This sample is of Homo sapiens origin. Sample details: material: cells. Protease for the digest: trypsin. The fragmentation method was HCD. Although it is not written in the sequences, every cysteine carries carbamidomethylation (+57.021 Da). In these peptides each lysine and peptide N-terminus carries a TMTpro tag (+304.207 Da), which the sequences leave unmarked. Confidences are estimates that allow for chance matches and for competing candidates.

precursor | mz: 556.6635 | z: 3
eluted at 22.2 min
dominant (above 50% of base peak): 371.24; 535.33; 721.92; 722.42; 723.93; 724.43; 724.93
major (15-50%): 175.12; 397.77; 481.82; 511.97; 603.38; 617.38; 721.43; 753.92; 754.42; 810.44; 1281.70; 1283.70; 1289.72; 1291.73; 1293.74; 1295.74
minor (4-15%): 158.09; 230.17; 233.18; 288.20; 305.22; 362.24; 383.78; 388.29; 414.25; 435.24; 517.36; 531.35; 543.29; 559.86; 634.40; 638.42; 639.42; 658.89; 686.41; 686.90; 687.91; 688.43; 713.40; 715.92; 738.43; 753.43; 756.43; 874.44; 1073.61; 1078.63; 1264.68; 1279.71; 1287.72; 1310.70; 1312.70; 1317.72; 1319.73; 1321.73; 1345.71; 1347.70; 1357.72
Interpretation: GKPAVGDM(ox)LR
Conf.: very high, 99%
Modifications: oxidation on M8
Chemical formula: C60[13C]14H128N16[15N]4O20S
Calculated mass: 1666.9686 Da
Precursor mass error: +0.1 ppm
Explained intensity: 36%
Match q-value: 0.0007
From protein: FMR1-interacting protein NUFIP2 (NUFIP2, Q7Z417)
Species: Homo sapiens
Observed mass: 1666.969 Da
What each peak is: 535.33 p-CH4SO+++, 371.24 y3-CH4SO+, 617.38 b7++, 810.44 y8-CH4SO+, 175.12 y1+, 1289.72 y9-NH3+, 481.82 b4++, 397.77 b2++, 435.24 y3+, 288.20 y2+, 531.35 b5++, 158.09 y1-NH3+, 305.22 tag ion, 874.44 y8+, 362.24 b1+, 559.86 b6++, 543.29 y5-CH4SO+, 738.43 b9-H2O++